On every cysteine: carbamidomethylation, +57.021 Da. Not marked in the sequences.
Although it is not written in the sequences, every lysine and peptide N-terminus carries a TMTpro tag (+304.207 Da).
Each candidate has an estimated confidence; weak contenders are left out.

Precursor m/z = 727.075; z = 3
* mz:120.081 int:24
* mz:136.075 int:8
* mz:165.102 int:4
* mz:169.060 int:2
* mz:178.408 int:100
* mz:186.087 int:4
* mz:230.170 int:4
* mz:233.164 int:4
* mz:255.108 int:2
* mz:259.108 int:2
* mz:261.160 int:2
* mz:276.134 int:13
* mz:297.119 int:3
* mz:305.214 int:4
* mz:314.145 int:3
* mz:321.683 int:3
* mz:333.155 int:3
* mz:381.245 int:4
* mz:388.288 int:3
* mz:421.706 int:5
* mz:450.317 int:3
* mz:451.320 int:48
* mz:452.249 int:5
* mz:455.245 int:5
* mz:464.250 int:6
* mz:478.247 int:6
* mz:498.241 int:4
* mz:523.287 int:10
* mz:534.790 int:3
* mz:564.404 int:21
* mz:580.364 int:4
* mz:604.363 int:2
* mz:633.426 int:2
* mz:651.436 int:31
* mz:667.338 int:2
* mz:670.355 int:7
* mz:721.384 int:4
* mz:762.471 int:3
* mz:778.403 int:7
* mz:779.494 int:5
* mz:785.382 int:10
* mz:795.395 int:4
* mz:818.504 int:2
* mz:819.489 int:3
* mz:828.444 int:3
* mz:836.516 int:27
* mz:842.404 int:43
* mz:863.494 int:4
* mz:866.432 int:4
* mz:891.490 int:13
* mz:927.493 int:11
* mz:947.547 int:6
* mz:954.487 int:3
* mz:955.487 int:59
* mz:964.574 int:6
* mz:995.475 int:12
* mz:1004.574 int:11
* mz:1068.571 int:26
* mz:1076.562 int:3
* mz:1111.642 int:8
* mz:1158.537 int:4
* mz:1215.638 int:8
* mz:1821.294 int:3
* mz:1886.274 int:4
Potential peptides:
1. M[Oxidation]AFDGIIFQGQSLK - very high
Modifications: oxidation on M1; Formula: C87[13C]14H161N19[15N]4O27S; Theoretical neutral mass: 2178.2004 Da; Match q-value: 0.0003; Protein match: Splicing factor U2AF 65 kDa subunit (U2AF2, P26368); Position in protein: 212-225; Taxon: Homo sapiens; Cleavage: one end was not made by the enzyme; Stretches of unproven order: none
Ions assigned: 120.081 [immonium F], 186.087 [QG internal], 233.164 [IF-CO internal], 261.160 [IF internal], 276.134 [FQ internal], 305.214 [whole tag], 314.145 [QGQ internal], 333.155 [FQG internal], 381.245 [y4-H2O 2+], 451.320 [y1], 452.249 [b1], 523.287 [b2], 564.404 [y2], 633.426 [y3-H2O], 651.436 [y3], 670.355 [b3], 721.384 [b4-CH4SO], 762.471 [y4-NH3], 778.403 [b5-CH4SO], 779.494 [y4], 785.382 [b4], 818.504 [y5-H2O], 819.489 [y5-NH3], 836.516 [y5], 842.404 [b5], 891.490 [b6-CH4SO], 927.493 [a6], 947.547 [y6-NH3], 955.487 [b6], 964.574 [y6], 1004.574 [b7-CH4SO], 1068.571 [b7], 1111.642 [y7], 1215.638 [b8]

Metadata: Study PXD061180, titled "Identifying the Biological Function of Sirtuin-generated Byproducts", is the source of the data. The sample was taken from Homo sapiens. Sample details: strain: HCT116; material: cell lysate; extract: soluble fraction after 48-58 °C heat gradient; multiplexed treatments: water control, O-acetyl-ADP-ribose, ADP-ribose, nicotinamide, NAD, AMP (1 mM each). Peptides were generated by digestion with trypsin. Instrument: Orbitrap Fusion Lumos, HCD.